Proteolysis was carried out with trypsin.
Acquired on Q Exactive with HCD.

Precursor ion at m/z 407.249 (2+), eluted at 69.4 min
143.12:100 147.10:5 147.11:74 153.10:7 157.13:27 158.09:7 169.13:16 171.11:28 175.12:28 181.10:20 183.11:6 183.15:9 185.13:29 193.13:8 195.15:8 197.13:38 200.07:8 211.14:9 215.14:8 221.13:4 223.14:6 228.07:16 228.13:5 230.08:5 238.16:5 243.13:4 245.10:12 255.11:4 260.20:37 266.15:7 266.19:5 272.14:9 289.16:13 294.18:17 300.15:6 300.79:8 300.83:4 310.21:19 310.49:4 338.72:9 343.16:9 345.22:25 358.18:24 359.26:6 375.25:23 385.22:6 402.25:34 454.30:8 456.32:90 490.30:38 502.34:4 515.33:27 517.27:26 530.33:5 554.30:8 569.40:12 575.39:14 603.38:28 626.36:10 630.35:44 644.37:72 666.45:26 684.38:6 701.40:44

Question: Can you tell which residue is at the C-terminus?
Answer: Lysine, K.

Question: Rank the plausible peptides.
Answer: M[Oxidation]PIPVIK
How sure: 0.99
Not ruled out: nothing close

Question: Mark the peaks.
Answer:
y4 456.32
y1 147.11
b5-CH4SO 490.30
y2 260.20
b6-CH4SO 603.38
y6 666.45
b3 358.18
precursor-CH4SO 2+ 375.25
b2-CH4SO 181.10
internal IPV 310.21
b3-CH4SO 294.18
y5 569.40
b2 245.10
b5 554.30
y3 359.26

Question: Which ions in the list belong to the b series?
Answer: b2, b3 and b5.

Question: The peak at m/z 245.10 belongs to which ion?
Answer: m/z 245.10 is b2: the first 2 residues (MP), charge 1+.

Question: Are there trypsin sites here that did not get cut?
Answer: Zero missed sites.